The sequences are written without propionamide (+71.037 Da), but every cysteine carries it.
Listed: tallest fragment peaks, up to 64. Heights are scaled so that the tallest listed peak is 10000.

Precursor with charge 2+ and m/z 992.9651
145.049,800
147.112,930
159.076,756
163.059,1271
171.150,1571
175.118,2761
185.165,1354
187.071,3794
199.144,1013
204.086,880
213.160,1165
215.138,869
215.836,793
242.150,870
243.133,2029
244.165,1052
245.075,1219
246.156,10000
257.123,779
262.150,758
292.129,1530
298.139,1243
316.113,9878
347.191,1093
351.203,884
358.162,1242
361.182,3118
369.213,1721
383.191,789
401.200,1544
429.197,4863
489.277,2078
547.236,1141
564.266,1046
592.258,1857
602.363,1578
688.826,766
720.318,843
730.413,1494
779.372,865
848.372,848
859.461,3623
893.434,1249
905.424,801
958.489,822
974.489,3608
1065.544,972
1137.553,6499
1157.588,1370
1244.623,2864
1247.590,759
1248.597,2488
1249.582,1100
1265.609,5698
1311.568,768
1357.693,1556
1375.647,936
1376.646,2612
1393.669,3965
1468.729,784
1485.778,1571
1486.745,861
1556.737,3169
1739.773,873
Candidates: {"ADELYQQYDEQLKDAR": "99%"}
Mods: none
Monoisotopic mass: 1983.9174 Da
Precursor error: -0.9 ppm
Share of listed intensity explained: 71%
Bond coverage: 14 of 15
Peak labels: a2 = 159.076; y1 = 175.118; b2 = 187.071; internal EL-28 = 215.138; internal QL = 242.150; internal EL = 243.133; internal DE = 245.075; y2 = 246.156; internal QQ = 257.123; internal YQ = 292.129; b3 = 316.113; internal DEL = 358.162; y3 = 361.182; a4 = 401.200; b4 = 429.197; y4 = 489.277; a5 = 564.266; b5 = 592.258; y5 = 602.363; y11-17(2+) = 688.826; b6 = 720.318; y6 = 730.413; b7 = 848.372; y7 = 859.461; y8 = 974.489; y9 = 1137.553; y10-18 = 1247.590; y10 = 1265.609; y11-18 = 1375.647; y11-17 = 1376.646; y11 = 1393.669; y12 = 1556.737; b14 = 1739.773

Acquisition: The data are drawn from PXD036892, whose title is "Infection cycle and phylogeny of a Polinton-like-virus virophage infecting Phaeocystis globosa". The peptides result from digestion with trypsin. Fragmentation used: HCD.